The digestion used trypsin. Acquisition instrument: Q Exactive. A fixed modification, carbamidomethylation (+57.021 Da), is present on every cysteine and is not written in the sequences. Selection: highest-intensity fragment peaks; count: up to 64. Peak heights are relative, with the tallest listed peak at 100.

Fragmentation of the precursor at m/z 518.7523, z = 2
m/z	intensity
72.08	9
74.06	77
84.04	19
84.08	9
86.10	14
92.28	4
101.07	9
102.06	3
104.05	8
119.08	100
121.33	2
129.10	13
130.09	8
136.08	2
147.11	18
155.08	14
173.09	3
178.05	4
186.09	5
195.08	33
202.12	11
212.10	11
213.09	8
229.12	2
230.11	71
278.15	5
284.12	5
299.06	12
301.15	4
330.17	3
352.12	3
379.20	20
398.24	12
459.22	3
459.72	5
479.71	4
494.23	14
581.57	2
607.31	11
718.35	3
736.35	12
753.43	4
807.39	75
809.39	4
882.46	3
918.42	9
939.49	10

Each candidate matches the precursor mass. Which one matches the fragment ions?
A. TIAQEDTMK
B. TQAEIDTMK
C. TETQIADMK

TQAEIDTMK, choice B. The number of matched b and y ions is 4 for A, 9 for B and 2 for C.

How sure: near certain
Fragment ions: 147.11 = y1 +K | 278.15 = y2 +M | 379.20 = y3 +T | 494.23 = y4 +D | 607.31 = y5 +I | 736.35 = y6 +E | 807.39 = y7 +A | 230.11 = b2 +TQ | 301.15 = b3 +A | 129.10 = y1-H2O | 130.09 = y1-NH3 | 718.35 = y6-H2O | 918.42 = y8-NH3 | 459.22 = y8-H2O^2 | 212.10 = b2-H2O | 213.09 = b2-NH3 | 284.12 = b3-NH3 | 74.06 = a1 | 202.12 = a2 | 229.12 = int(ID) | 330.17 = int(IDT) | 84.04 = immonium E-H2O | 84.08 = immonium K-NH3 | 86.10 = immonium L/I | 101.07 = immonium Q | 102.06 = immonium E | 104.05 = immonium M